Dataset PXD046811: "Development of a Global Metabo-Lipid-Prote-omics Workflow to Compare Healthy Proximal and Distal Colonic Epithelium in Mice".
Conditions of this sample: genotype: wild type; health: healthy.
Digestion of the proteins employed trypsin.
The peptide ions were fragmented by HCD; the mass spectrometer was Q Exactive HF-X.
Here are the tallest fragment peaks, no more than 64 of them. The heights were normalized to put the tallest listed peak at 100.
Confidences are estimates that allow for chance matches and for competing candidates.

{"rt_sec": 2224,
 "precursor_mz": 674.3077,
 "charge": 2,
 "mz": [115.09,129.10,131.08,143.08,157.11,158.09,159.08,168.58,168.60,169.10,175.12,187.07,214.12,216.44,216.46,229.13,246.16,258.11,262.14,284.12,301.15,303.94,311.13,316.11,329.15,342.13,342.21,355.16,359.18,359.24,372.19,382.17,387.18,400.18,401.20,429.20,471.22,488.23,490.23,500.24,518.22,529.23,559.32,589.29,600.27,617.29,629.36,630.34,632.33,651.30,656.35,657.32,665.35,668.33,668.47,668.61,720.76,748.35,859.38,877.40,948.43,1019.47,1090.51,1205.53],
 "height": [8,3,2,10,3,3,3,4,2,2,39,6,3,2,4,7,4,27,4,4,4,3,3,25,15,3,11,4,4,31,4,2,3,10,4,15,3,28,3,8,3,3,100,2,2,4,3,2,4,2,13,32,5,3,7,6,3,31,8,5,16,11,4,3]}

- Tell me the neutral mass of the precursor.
  1346.601 Da, i.e. (m/z − 1.00728) × 2.

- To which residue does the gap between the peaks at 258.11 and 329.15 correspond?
  Observed 71.04, residue mass 71.04, matched to alanine (A).

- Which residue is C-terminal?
  Lysine (K).

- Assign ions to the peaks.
  262.14 is y2, 488.23 is y4, 651.30 is y5, 748.35 is y6, 877.40 is y7, 948.43 is y8, 1019.47 is y9, 1090.51 is y10, 1205.53 is y11, 143.08 is b2, 258.11 is b3, 329.15 is b4, 400.18 is b5, 471.22 is b6, 600.27 is b7, 129.10 is y1-H2O, 859.38 is y7-H2O, 311.13 is b4-H2O, 382.17 is b5-H2O, 115.09 is a2, 301.15 is a4, 372.19 is a5, 214.12 is internal AAA, 342.13 is internal PED

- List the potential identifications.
  1. AADAAAEPYPEDK: 0.99

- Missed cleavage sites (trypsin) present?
  It has none.

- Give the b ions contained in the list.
  b2, b3, b4, b5, b6 and b7.

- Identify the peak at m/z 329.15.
  What appears at m/z 329.15 is b4, namely the first 4 residues (AADA), charge 1+.

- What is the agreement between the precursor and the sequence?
  The error is +1.4 ppm relative to the theoretical m/z of 674.3068.